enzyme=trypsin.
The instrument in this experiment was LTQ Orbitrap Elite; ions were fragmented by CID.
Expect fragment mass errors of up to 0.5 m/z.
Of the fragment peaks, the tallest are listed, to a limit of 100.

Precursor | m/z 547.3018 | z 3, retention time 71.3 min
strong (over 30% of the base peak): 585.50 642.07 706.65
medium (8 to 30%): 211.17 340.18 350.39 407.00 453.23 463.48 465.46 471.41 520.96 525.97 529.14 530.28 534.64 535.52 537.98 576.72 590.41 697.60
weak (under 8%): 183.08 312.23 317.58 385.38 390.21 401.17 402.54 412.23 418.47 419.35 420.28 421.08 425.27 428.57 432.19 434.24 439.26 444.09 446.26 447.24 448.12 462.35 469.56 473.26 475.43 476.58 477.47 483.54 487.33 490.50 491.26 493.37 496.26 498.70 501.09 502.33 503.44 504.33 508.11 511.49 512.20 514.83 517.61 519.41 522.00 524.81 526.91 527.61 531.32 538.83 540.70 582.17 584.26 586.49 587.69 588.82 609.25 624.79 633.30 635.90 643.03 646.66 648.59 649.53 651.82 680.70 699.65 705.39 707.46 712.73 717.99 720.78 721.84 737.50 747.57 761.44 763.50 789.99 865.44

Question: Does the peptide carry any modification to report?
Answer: No, there is none to report.

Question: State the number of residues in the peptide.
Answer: A total of 14 residues.

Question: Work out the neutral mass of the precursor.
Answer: 1638.884 Da = 3 × (m/z − 1.00728).

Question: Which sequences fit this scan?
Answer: EVEIEDLLGREPIK
Posterior probability: 99%

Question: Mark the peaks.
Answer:
m/z 350.39: y6(2+)
m/z 407.00: y7(2+)
m/z 463.48: y8(2+)
m/z 520.96: y9(2+)
m/z 585.50: y10(2+)
m/z 642.07: y11(2+)
m/z 706.65: y12(2+)
m/z 697.60: y12-H2O(2+)
m/z 211.17: b2-H2O
m/z 453.23: b4-H2O
m/z 340.18: b3-H2O or y3-NH3

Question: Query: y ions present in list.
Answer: y6, y7, y8, y9, y10, y11 and y12.